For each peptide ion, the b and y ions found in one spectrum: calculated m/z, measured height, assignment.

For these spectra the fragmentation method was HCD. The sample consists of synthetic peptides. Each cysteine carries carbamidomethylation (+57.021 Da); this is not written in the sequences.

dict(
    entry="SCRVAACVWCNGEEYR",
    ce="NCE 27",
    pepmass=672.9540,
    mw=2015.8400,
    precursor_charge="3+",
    x=np.array([175.119, 323.160, 338.182, 403.176, 404.171, 452.710, 464.185, 467.225, 545.750, 557.225, 574.277, 596.267, 625.765, 645.314, 653.289, 686.774, 767.332, 805.344, 807.345, 885.396, 904.413, 927.362, 1090.492, 1113.442, 1212.510, 1250.523]),
    intensity=np.array([14, 3, 13, 21, 3, 14, 13, 10, 20, 17, 10, 11, 6, 26, 42, 5, 63, 46, 4, 4, 98, 100, 19, 65, 9, 5]),
    label=["y1", "b6^2", "y2", "b7^2", "b3", "b8^2", "y7^2", "y3", "b9^2", "y8^2", "b5", "y4", "b10^2", "b6", "y5", "y10^2", "y6", "b7", "y13^2", "y14^2", "b8", "y7", "b9", "y8", "y9", "b10"]
)

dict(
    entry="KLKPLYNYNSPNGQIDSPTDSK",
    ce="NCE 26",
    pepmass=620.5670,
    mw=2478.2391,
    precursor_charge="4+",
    x=np.array([147.113, 234.145, 242.186, 274.140, 349.172, 370.281, 429.266, 431.711, 450.219, 478.258, 495.741, 497.265, 524.251, 539.951, 547.272, 567.819, 577.646, 611.335, 629.799, 634.304, 659.861, 716.883, 743.481, 745.394, 749.331, 809.423, 862.415, 865.965, 923.478, 990.474, 1047.495, 1221.663]),
    intensity=np.array([2, 8, 3, 4, 2, 4, 2, 5, 3, 4, 4, 18, 2, 3, 25, 4, 4, 50, 2, 35, 6, 27, 3, 21, 100, 52, 41, 2, 3, 2, 3, 3]),
    label=["y1", "y2", "b2", "y5^2", "y3", "b3", "b7^2", "y8^2", "y4", "b12^3", "y9^2", "b13^3", "y10^2", "b14^3", "y5", "b9^2", "b15^3", "b10^2", "y12^2", "y6", "b11^2", "b12^2", "b6", "b13^2", "y7", "b14^2", "y8", "b15^2", "b16^2", "y9", "y10", "b10"]
)

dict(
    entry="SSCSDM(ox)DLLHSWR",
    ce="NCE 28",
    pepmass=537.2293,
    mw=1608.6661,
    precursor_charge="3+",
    x=np.array([175.071, 175.119, 293.148, 335.102, 349.690, 361.198, 406.232, 448.230, 463.746, 537.263, 585.289, 594.777, 638.293, 698.373, 718.308, 761.824, 799.223, 811.457, 926.484]),
    intensity=np.array([26, 8, 9, 4, 3, 7, 5, 26, 5, 47, 38, 28, 100, 20, 78, 10, 2, 7, 5]),
    label=["b2", "y1", "y4^2", "b3", "y5^2", "y2", "y6^2", "y3", "y7^2", "y8^2", "y4", "y9^2", "y10^2", "y5", "y11^2", "y12^2", "b7", "y6", "y7"]
)